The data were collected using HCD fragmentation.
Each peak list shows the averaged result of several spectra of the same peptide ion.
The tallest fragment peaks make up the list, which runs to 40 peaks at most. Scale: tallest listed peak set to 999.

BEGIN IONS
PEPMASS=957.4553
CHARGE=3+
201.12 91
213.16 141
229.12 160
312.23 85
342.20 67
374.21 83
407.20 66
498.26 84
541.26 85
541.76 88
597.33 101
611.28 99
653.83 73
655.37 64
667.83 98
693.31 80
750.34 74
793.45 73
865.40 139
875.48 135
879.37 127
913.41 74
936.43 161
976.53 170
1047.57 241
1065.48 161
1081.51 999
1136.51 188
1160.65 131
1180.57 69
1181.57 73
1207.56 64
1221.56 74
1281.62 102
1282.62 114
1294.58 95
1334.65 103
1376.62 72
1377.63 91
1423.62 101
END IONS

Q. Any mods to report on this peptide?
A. Modifications to report: none.

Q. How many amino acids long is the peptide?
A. A total of 25 residues.

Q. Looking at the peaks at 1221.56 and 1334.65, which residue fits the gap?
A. Measured gap 113.09 versus residue mass 113.08: a match to leucine or isoleucine (L/I).

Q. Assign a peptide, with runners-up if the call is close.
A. {"VELANEWHQNLIESAAEASEELMEK": "very strong, 99%"}

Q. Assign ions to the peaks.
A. 201.12 [a(2)], 229.12 [b(2)], 342.20 [b(3)], 407.20 [y(3)], 611.28 [b(10)^2], 667.83 [b(11)^2], 865.40 [y(7)], 936.43 [y(8)], 1065.48 [y(9)], 1136.51 [y(10)], 1207.56 [y(11)], 1221.56 [b(10)], 1294.58 [y(12)], 1334.65 [b(11)], 1377.63 [y(24)-NH3^2], 1423.62 [y(13)]